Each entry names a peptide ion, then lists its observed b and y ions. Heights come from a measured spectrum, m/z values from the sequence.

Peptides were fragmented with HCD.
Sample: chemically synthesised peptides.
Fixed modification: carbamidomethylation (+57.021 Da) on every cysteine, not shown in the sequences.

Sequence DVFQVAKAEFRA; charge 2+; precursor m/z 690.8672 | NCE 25
215.103=20%(b_2) 246.156=4%(y_2) 362.171=15%(b_3) 393.224=44%(y_3) 446.256=6%(y_8^2) 490.230=39%(b_4) 510.285=29%(y_9^2) 522.267=13%(y_4) 583.819=100%(y_10^2) 589.298=33%(b_5)
593.304=44%(y_5) 633.354=33%(y_11^2) 646.343=25%(b_11^2) 660.335=16%(b_6) 721.399=40%(y_6) 788.430=2%(b_7) 792.436=88%(y_7) 859.467=6%(b_8) 891.505=46%(y_8) 988.510=27%(b_9)
1019.563=18%(y_9) 1166.632=10%(y_10)

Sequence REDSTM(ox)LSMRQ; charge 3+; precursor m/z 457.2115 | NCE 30
147.076=29%(y_1) 261.129=4%(y_4^2) 286.151=8%(b_2) 303.178=7%(y_2) 391.188=4%(y_6^2) 401.178=15%(b_3) 434.218=34%(y_3) 488.210=15%(b_4) 521.250=100%(y_4) 589.258=40%(b_5)
634.334=74%(y_5) 736.293=39%(b_6) 781.370=6%(y_6) 849.377=3%(b_7)

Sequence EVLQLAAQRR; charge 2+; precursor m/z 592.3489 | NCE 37
175.119=77%(y_1) 229.118=100%(b_2) 301.180=5%(y_5^2) 331.220=5%(y_2) 342.202=21%(b_3) 357.722=12%(y_6^2) 421.751=23%(y_7^2) 459.279=4%(y_3) 470.261=18%(b_4) 478.293=64%(y_8^2)
527.828=44%(y_9^2) 530.316=14%(y_4) 583.345=73%(b_5) 601.353=36%(y_5) 714.437=32%(y_6) 725.419=2%(b_7) 842.495=23%(y_7) 853.478=1%(b_8) 955.580=14%(y_8) 1009.579=13%(b_9)

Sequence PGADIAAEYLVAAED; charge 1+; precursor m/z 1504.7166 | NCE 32
226.119=18%(b_3) 341.146=100%(b_4) 454.230=38%(b_5) 525.267=33%(b_6) 596.304=28%(b_7) 725.346=52%(b_8) 888.410=55%(b_9) 1001.494=26%(b_10)

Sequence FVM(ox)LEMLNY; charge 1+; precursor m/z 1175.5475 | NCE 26
247.144=4%(b_2) 296.124=4%(y_2) 394.180=67%(b_3) 409.208=2%(y_3) 507.264=36%(b_4) 540.249=6%(y_4) 636.306=94%(b_5) 669.291=3%(y_5) 767.347=100%(b_6) 782.375=5%(y_6)
880.431=69%(b_7) 929.411=5%(y_7) 994.474=18%(b_8)

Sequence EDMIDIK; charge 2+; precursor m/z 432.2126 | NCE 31
147.113=57%(y_1) 244.658=1%(y_4^2) 245.077=13%(b_2) 260.197=100%(y_2) 310.178=4%(y_5^2) 367.691=1%(y_6^2) 375.224=74%(y_3) 376.117=3%(b_3) 488.308=50%(y_4) 619.348=24%(y_5)
734.375=8%(y_6)

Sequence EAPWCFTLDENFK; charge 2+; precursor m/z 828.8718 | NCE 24
147.113=1%(y_1) 201.087=2%(b_2) 294.181=1%(y_2) 298.140=1%(b_3) 408.224=2%(y_3) 484.219=1%(b_4) 537.267=3%(y_4) 587.266=1%(y_9^2) 644.250=1%(b_5) 652.294=5%(y_5)
680.306=2%(y_10^2) 728.832=100%(y_11^2) 764.350=3%(y_12^2) 765.378=4%(y_6) 791.318=1%(b_6) 866.425=8%(y_7) 892.366=1%(b_7) 1005.450=1%(b_8) 1013.494=11%(y_8) 1120.477=1%(b_9)
1173.525=13%(y_9) 1249.519=1%(b_10) 1359.604=3%(y_10) 1456.657=3%(y_11)

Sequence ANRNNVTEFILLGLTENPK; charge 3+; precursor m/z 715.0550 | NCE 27
147.113=11%(y_1) 244.166=15%(y_2) 358.208=9%(y_3) 450.220=12%(b_8^2) 487.251=8%(y_4) 523.754=36%(b_9^2) 580.296=41%(b_10^2) 588.299=18%(y_5) 636.838=23%(b_11^2) 669.343=9%(b_6)
693.380=8%(b_12^2) 701.383=36%(y_6) 721.891=9%(b_13^2) 758.404=100%(y_7) 871.488=33%(y_8) 899.433=20%(b_8) 950.500=8%(b_17^2) 984.572=31%(y_9) 1046.501=28%(b_9) 1159.585=21%(b_10)
1244.725=9%(y_11) 1272.670=9%(b_11)

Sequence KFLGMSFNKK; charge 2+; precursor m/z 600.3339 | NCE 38
147.113=100%(y_1) 275.208=20%(y_2) 276.171=9%(b_2) 389.251=32%(y_3) 389.255=32%(b_3) 536.319=5%(y_4) 623.351=16%(y_5) 754.392=7%(y_6) 811.413=39%(y_7) 811.417=39%(b_7)
924.497=42%(y_8) 1053.555=11%(b_9) 1071.566=33%(y_9)

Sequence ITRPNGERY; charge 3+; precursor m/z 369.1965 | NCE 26
182.081=1%(y_1) 186.124=1%(b_3^2) 215.139=1%(b_2) 262.627=1%(y_4^2) 291.672=1%(b_5^2) 338.182=1%(y_2) 368.175=1%(y_6^2) 371.240=1%(b_3) 446.225=8%(y_7^2) 467.225=1%(y_3)
496.749=100%(y_8^2) 524.246=1%(y_4) 582.336=1%(b_5) 638.289=1%(y_5) 735.342=2%(y_6)